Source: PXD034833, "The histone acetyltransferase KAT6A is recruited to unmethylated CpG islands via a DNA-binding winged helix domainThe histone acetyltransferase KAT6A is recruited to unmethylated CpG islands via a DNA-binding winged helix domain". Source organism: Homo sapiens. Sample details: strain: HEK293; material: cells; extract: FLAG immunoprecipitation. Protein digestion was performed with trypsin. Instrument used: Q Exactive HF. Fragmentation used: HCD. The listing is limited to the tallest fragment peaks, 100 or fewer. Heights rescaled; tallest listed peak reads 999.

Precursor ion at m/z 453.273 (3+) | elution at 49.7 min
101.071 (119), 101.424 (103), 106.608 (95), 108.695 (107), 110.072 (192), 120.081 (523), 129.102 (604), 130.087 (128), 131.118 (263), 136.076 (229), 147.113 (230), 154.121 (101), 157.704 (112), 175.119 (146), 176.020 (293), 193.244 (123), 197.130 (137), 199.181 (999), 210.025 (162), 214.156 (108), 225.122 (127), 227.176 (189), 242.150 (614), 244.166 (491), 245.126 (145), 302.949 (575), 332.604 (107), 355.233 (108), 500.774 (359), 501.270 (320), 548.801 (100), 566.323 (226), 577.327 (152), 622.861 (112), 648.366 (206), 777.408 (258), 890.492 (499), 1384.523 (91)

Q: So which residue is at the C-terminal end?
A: K, that is, lysine.

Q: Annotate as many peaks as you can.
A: 147.113 -> y(1); 577.327 -> y(5); 648.366 -> y(6); 777.408 -> y(7); 890.492 -> y(8); 566.323 -> y(10)^2; 622.861 -> y(11)^2; 227.176 -> b(2); 129.102 -> y(1)-H2O; 130.087 -> y(1)-NH3; 500.774 -> y(9)-H2O^2; 501.270 -> y(9)-NH3^2; 199.181 -> a(2); 355.233 -> internal LLQ; 101.071 -> imm(Q)

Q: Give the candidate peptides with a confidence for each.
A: LLLQLEATKNSK [99%]

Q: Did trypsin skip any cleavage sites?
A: Uncut after K9; total 1.

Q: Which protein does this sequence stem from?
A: Dynactin subunit 2 (DCTN2, Q13561), residues 177 to 188.